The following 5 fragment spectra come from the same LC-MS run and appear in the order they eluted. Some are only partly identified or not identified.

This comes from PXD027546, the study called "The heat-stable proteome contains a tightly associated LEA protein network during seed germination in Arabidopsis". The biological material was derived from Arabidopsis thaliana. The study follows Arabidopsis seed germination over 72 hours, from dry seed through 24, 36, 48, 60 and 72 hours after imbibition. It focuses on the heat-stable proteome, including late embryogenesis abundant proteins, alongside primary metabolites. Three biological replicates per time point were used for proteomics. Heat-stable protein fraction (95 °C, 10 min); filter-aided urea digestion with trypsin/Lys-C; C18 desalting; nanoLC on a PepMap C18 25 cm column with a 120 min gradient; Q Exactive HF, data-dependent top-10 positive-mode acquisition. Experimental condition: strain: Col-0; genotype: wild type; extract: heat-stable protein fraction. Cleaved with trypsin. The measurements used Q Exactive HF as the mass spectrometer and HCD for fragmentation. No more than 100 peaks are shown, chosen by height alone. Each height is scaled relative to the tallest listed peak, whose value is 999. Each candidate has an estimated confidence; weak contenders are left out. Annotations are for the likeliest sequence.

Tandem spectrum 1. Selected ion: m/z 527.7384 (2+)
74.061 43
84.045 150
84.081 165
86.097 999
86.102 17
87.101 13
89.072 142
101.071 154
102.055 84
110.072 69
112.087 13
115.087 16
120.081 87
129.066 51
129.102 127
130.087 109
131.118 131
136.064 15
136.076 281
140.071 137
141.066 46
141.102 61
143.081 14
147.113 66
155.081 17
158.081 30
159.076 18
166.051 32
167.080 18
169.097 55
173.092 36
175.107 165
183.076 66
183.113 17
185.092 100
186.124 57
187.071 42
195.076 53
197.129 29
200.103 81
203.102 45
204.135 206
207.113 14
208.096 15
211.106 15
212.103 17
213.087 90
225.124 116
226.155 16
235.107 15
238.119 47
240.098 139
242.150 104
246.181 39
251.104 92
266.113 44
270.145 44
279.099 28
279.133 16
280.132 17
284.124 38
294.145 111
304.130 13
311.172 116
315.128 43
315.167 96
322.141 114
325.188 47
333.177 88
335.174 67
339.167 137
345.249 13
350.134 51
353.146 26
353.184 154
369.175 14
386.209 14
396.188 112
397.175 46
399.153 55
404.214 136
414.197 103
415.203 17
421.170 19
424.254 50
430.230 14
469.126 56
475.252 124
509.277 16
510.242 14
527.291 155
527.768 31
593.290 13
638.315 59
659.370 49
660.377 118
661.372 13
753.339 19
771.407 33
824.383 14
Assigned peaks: 136.076 imm(Y); 84.081 imm(K-NH3); 84.045 imm(E-H2O); 404.214 y3; 129.102 y1-H2O; 475.252 y4; 130.087 y1-NH3; 315.167 y2-H2O; 213.087 b2-H2O; 333.177 y2; 102.055 a1; 147.113 y1; 638.315 y5; 399.153 b4-H2O; 203.102 a2; 74.061 imm(T); 284.124 b3-H2O; 753.339 y6; 824.383 y7
Top hit: ETADYAAE[+57.0215]K (0.75)

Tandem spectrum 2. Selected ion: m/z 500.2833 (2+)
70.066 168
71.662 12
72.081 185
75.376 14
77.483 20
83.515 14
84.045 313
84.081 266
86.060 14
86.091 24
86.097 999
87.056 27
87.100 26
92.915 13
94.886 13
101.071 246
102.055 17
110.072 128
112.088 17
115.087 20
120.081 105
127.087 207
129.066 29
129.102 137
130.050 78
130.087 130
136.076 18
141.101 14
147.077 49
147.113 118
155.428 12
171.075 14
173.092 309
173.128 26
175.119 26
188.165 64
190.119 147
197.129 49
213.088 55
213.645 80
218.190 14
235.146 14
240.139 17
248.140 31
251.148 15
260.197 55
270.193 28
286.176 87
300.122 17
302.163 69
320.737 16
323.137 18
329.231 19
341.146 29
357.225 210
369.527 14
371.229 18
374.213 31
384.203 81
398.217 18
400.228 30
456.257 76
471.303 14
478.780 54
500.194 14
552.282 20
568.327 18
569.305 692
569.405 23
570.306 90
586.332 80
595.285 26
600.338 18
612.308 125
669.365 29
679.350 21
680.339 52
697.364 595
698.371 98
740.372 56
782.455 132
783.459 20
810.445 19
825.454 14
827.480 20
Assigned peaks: -
Top hit: unknown

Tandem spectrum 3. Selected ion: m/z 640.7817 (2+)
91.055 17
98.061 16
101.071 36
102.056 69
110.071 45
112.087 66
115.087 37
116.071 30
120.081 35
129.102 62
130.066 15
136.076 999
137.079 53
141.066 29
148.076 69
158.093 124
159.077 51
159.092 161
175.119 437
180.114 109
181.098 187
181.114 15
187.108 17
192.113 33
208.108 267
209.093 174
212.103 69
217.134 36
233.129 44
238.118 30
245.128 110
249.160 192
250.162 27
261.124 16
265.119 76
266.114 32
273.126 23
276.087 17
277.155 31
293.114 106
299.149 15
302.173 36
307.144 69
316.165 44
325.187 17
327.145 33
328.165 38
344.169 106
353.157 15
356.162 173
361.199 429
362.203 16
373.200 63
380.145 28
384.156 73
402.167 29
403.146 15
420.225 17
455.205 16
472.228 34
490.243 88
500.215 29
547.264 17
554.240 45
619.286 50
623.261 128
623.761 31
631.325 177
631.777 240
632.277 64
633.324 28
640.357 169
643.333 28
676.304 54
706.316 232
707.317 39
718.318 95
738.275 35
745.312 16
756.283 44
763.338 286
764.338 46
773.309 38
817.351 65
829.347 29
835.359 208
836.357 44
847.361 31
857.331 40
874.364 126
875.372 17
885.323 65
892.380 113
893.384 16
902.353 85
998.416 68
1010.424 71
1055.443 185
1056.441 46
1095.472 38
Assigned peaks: 136.076 imm(Y); 175.119 y1; 361.199 y2; 631.777 prec-H2O^2+; 706.316 y5; 835.359 y6; 159.092 imm(W); 158.093 a1; 344.169 y2-NH3; 293.114 int YE; 490.243 y3; 902.353 b7-H2O; 265.119 int YE-CO; 102.056 imm(E); 998.416 y7; 112.087 imm(R-NH3); 817.351 y6-H2O; 632.277 prec-H2O^2+ isotope; 137.079 imm(Y) isotope; 619.286 y4; 836.357 y6 isotope; 233.129 int PY-CO; 707.317 y5 isotope; 1095.472 y8; 773.309 b6-H2O; 101.071 imm(Q); 472.228 y3-H2O; 266.114 b2-NH3; 380.145 int YES; 362.203 y2 isotope; 261.124 int PY
Top hit: [+57.0215]-QPYESEEWR (0.50); or QPYE[+57.0215]SEEWR (0.10); or QPYESE[+57.0215]EWR (0.10)

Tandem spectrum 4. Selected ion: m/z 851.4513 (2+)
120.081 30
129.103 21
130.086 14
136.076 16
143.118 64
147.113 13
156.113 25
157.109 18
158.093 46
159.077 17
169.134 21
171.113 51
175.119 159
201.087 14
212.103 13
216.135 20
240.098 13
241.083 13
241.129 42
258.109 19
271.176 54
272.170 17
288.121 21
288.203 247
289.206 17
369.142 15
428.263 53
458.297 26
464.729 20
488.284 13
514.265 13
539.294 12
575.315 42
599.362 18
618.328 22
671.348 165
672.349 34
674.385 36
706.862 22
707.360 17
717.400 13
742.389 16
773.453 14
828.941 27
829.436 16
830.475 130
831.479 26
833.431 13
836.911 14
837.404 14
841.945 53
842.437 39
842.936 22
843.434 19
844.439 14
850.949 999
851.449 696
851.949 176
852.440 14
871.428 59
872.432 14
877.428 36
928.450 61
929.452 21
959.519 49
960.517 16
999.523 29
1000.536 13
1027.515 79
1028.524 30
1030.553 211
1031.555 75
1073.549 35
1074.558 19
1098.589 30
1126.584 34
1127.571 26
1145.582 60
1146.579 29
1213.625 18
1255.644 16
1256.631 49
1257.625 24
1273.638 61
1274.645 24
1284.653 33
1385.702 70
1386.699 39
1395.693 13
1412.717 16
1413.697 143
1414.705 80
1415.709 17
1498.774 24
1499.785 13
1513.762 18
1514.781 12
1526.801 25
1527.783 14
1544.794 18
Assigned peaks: 850.949 prec^2+; 851.449 prec^2+ isotope; 288.203 y2; 1030.553 y10; 851.949 prec^2+ 2nd isotope; 671.348 b6; 175.119 y1; 1413.697 b14; 830.475 y8; 1414.705 b14 isotope; 1027.515 b10; 1031.555 y10 isotope; 1385.702 a14; 143.118 a2; 1273.638 y12; 928.450 b9; 1145.582 y11; 871.428 b8; 271.176 y2-NH3; 428.263 b4; 841.945 prec-H2O^2+; 171.113 b2; 959.519 y9; 158.093 y1-NH3; 575.315 y5; 1386.699 a14 isotope; 674.385 y6; 672.349 b6 isotope; 1126.584 b11; 1284.653 b13; 1098.589 a11; 1028.524 b10 isotope; 999.523 a10; 1146.579 y11 isotope; 1127.571 y11-H2O; 831.479 y8 isotope; 1274.645 y12 isotope; 706.862 y13-NH3^2+; 288.121 int SAE; 929.452 b9 isotope; 464.729 b9^2+; 258.109 int AEG; 843.434 a8; 1213.625 b12; 1513.762 y14-NH3; 157.109 y1-H2O; 159.077 int SA; 289.206 y2 isotope; 1415.709 b14 2nd isotope; 707.360 y13-NH3^2+ isotope; 742.389 b7; 1412.717 y13-NH3; 960.517 y9 isotope; 844.439 a8 isotope; 872.432 b8 isotope; 201.087 int AE; 773.453 y7; 1395.693 b14-H2O; 488.284 y4; 514.265 b10^2+; 240.098 int AEG-H2O; 539.294 b5-NH3
Top hit: AVTRQDAEGVVSAELR at M+1 (0.99)
Mods: none
Formula: C70H121N23O26

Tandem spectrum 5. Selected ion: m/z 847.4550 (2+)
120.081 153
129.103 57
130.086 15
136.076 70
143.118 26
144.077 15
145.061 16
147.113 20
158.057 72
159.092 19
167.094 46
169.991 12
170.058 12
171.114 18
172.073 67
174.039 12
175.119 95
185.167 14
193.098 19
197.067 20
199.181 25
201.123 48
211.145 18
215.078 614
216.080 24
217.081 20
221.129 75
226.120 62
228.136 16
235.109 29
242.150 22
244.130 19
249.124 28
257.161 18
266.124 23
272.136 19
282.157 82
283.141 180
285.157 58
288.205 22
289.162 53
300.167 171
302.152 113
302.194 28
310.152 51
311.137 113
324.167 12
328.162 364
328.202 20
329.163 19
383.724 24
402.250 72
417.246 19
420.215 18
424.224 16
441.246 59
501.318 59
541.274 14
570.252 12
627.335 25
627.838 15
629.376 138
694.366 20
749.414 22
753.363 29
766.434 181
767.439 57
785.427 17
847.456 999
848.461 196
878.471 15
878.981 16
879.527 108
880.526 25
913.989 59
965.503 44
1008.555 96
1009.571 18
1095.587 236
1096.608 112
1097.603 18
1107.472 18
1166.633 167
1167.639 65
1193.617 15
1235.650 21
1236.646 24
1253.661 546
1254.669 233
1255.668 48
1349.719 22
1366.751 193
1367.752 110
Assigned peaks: 847.456 prec^2+; 215.078 b2; 1253.661 y11; 328.162 b3; 1095.587 y9; 1254.669 y11 isotope; 1366.751 y12; 766.434 y6; 300.167 a3; 1166.633 y10; 629.376 y5; 311.137 b3-NH3; 1367.752 y12 isotope; 879.527 y7; 1008.555 y8; 175.119 y1; 158.057 b1; 402.250 y3; 1167.639 y10 isotope; 501.318 y4; 441.246 b4; 767.439 y6 isotope; 289.162 y2; 310.152 b3-H2O; 201.123 int IS; 1255.668 y11 2nd isotope; 143.118 int GL-CO; 627.335 y11^2+; 880.526 y7 isotope; 216.080 b2 isotope; 1236.646 y11-NH3; 266.124 int HQ; 1349.719 y12-NH3; 749.414 y6-NH3; 1235.650 y11-H2O; 197.067 b2-H2O; 694.366 b13-H2O^2+; 217.081 int SE; 272.136 y2-NH3; 329.163 b3 isotope; 171.114 int GL; 228.136 int QV; 424.224 b4-NH3; 627.838 y11^2+ isotope
Top hit: [+43.0058]-NGLISASELHQVLNR (0.90)
Mods: carbamylation on the N-terminus
Formula: C71H120N24O24